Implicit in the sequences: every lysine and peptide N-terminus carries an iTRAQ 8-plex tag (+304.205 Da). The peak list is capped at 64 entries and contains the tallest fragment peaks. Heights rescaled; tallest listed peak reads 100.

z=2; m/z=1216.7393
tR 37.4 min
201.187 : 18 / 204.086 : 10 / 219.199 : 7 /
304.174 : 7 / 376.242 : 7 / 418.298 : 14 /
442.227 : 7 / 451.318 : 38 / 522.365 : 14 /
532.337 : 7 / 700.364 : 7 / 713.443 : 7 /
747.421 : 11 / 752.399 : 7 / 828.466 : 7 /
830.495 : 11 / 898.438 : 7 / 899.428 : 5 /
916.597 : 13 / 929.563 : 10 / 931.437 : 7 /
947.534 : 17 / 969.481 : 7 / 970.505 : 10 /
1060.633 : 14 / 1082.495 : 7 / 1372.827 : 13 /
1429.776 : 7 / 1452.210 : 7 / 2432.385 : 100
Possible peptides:
- LNSQTVILQQSPLALAK (prob. 99%)
Modifications: only the fixed ones
Formula: C95[13C]14H190N28[15N]2O31
Precursor error: +0.7 ppm
Matched intensity: 35%
Bond coverage: 8 of 16
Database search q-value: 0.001
Protein match: Xaa-Pro aminopeptidase P (Ahy_B05g079414, A0A444Z9S5)
Residues: 322-338
Protein's organism: Arachis hypogaea
Measured neutral mass: 2431.464 Da
Residues the ladder does not order: S3-Q4, T5-V6, L8-S11, P12-L15
Peak labels: {"418.298": "b1", "451.318": "y1", "522.365": "y2", "532.337": "b2", "747.421": "b4", "916.597": "y6", "947.534": "b6", "1060.633": "b7", "1372.827": "y10"}

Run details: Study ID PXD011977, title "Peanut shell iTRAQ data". Sample source (organism): Arachis hypogaea. The protease here was trypsin. Mass spectrometer used: TripleTOF 5600.